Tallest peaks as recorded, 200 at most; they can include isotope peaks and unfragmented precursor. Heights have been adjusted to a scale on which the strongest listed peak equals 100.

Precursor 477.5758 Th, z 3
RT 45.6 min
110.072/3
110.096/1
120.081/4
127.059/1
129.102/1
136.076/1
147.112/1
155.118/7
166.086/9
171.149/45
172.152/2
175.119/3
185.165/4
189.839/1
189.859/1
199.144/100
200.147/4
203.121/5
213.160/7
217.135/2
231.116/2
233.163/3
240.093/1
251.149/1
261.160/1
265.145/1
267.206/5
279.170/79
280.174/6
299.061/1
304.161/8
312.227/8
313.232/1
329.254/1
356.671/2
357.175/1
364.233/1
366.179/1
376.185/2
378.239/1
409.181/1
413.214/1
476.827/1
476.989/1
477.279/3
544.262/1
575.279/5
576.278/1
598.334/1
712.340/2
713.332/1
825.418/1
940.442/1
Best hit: VMLFDLHGVDER (prob. 0.90)
Mods: none
Bond coverage: 8 of 11
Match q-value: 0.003
Neutral mass: 1429.706 Da
Cleavage: one end was not made by the enzyme
What each peak is:
304.161	y2
575.279	y5
203.121	a2
120.081	Imm-F
110.072	Imm-H
175.119	y1
356.671	y6++
712.340	y6
231.116	b2
825.418	y7
940.442	y8
357.175	y6++ 13C
544.262	y9++
576.278	y5 13C
413.214	y7++

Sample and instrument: Digestion of the proteins employed trypsin. Acquisition: HCD on Q Exactive.